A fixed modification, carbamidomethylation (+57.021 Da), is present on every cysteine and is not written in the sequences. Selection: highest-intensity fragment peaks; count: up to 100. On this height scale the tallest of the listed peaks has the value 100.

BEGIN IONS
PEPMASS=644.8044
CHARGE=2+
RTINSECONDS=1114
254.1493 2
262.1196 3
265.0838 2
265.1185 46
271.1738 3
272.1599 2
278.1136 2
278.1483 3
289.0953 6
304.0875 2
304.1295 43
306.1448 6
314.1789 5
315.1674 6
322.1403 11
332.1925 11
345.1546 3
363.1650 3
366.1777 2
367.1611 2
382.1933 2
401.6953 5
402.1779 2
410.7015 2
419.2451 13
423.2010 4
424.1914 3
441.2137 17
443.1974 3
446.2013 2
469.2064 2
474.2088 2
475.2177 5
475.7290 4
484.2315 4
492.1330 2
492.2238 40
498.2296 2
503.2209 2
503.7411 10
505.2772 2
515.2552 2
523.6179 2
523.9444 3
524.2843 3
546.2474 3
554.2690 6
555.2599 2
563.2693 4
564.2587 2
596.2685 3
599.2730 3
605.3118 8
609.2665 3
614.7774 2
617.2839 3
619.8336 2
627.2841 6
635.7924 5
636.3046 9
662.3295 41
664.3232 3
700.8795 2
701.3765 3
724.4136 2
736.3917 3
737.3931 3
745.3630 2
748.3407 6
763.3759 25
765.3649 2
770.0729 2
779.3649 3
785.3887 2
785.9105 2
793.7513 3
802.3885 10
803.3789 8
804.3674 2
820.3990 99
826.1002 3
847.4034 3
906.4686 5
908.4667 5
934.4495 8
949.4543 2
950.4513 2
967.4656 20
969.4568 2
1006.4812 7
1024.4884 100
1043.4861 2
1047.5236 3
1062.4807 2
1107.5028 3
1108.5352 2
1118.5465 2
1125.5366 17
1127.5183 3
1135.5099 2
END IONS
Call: YTGFGTGICQGK, 99%
Mods: only the fixed ones; Elemental formula: C56H85N15O18S; Calculated monoisotopic mass: 1287.5918 Da; Precursor mass error: +1.9 ppm; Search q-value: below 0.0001; From protein: Sarcosine oxidase, beta subunit family protein (MXAN_3963, Q1D5D0)
Annotation: int. TGI-H2O at 254.1493; int. GFG at 262.1196; b2 at 265.1185; int. TGI at 272.1599; int. CQ at 289.0953; b3-H2O at 304.1295; int. TGF at 306.1448; y3-NH3 at 315.1674; b3 at 322.1403; y3 at 332.1925; int. TGFG at 363.1650; y7^2 at 382.1933; y8-H2O^2 at 401.6953; int. ICQ at 402.1779; y8^2 at 410.7015; a4 at 441.2137; b4 at 469.2064; y9-NH3^2 at 475.7290; y9^2 at 484.2315; y4 at 492.2238; y10-H2O^2 at 503.7411; y11-H2O^2 at 554.2690; y11^2 at 563.2693; y5 at 605.3118; b6-H2O at 609.2665; b6 at 627.2841; parent-H2O^2 at 635.7924; y6 at 662.3295; y7-H2O at 745.3630; y7 at 763.3759; b8-H2O at 779.3649; y8-H2O at 802.3885; y8-NH3 at 803.3789; y8 at 820.3990; y9-H2O at 949.4543; y9-NH3 at 950.4513; y9 at 967.4656; y10-H2O at 1006.4812; y10 at 1024.4884; y11 at 1125.5366

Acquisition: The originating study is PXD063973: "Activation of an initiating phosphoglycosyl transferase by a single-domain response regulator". The sample material stems from Myxococcus xanthus DK 1622. Recorded for this sample: strain: DK1622 background; material: cells. Proteins were proteolysed with trypsin. The instrument was Orbitrap Exploris 480, and the fragmentation method was HCD.